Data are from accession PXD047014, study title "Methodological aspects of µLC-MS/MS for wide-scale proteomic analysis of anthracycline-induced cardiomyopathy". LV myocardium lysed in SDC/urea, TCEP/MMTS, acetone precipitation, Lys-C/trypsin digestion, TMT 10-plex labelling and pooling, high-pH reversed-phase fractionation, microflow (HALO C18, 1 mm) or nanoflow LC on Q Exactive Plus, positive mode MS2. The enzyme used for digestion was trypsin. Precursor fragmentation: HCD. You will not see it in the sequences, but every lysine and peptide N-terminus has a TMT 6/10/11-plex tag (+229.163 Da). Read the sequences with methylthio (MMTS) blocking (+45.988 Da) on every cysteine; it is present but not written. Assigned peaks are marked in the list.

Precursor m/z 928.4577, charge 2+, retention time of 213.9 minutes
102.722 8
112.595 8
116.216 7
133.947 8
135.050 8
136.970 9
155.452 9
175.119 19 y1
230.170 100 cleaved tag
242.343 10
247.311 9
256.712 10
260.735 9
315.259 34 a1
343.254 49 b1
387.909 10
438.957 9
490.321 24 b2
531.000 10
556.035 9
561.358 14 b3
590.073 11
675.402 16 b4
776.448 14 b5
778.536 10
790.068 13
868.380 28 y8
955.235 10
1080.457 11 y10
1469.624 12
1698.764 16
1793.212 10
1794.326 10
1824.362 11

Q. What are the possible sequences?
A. IFANTPDSGCVLGMR
Confidence: very strong